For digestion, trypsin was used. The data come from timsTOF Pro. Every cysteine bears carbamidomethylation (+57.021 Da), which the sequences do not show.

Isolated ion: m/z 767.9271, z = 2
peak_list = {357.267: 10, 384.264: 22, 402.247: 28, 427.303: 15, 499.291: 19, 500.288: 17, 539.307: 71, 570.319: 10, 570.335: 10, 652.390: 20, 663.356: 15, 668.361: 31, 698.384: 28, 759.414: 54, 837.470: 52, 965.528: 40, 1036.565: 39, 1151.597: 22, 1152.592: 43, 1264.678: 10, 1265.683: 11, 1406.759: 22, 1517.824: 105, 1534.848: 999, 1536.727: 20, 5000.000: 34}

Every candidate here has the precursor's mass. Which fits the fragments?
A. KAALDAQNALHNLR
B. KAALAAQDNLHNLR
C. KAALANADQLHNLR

A, peptide KAALDAQNALHNLR. The matched b and y ions number 13 for A, 8 for B and 8 for C.

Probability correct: 99%
Identified fragments:
  384.264 b4
  402.247 y3
  499.291 b5
  539.307 y4
  652.390 y5
  668.361 y12²⁺
  698.384 b7
  759.414 parent-NH3²⁺
  837.470 y7
  965.528 y8
  1036.565 y9
  1151.597 y10
  1264.678 y11
  1265.683 y11 M+1
  1406.759 y13
  1534.848 parent